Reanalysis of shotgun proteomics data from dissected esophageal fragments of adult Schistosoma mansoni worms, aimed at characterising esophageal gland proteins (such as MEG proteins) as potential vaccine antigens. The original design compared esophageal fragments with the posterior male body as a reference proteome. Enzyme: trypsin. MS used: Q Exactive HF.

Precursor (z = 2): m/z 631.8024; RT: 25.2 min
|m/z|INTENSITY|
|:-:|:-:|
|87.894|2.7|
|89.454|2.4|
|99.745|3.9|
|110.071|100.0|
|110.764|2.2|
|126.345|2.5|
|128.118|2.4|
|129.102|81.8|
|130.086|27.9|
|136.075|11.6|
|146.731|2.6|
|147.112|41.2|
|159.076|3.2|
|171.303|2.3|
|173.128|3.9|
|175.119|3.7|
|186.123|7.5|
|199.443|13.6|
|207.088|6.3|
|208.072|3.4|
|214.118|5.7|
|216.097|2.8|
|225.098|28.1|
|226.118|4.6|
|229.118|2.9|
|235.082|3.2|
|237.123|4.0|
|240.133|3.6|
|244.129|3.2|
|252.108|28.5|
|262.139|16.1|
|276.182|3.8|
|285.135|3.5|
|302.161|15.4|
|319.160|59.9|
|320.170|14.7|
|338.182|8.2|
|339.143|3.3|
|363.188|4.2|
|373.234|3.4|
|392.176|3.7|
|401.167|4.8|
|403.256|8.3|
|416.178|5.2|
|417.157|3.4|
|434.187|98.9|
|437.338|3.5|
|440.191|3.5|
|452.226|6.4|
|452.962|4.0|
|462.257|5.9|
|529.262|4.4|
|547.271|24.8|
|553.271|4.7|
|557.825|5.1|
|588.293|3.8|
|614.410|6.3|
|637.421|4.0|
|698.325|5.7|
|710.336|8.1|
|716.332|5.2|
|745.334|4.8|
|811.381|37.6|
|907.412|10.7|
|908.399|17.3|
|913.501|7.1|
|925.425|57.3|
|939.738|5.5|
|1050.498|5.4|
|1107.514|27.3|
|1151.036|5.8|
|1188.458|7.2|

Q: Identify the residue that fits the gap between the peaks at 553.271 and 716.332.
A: That is a gap of 163.061, so it matches tyrosine (Y) (residue mass 163.063).

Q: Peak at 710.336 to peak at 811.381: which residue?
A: Taking the difference yields 101.045, in agreement with threonine (T), residue mass 101.048.

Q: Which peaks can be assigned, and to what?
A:
- y1 +K, 147.112
- y2 +D, 262.139
- y3 +G, 319.160
- y4 +N[Deamidated], 434.187
- y5 +L, 547.271
- y6 +Y, 710.336
- y7 +T, 811.381
- y8 +N, 925.425
- b3 +LSH, 338.182
- b4 +N, 452.226
- b5 +T, 553.271
- b6 +Y, 716.332
- y1-H2O, 129.102
- y1-NH3, 130.086
- y2-H2O, 244.129
- y4-H2O, 416.178
- y4-NH3, 417.157
- y5-H2O, 529.262
- y8-H2O, 907.412
- y8-NH3, 908.399
- b3-H2O, 320.170
- b6-H2O, 698.325
- a2, 173.128
- int SH-H2O, 207.088
- int NT, 216.097
- int SH, 225.098
- int LN[Deamidated], 229.118
- int HN, 252.108
- int SHN, 339.143
- int LN[Deamidated]GD, 401.167
- int SHNT, 440.191
- imm(H), 110.071
- imm(Y), 136.075

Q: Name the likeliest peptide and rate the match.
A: LSHNTYLN[Deamidated]GDK
P(correct): 0.99

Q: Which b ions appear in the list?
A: b3, b4, b5 and b6.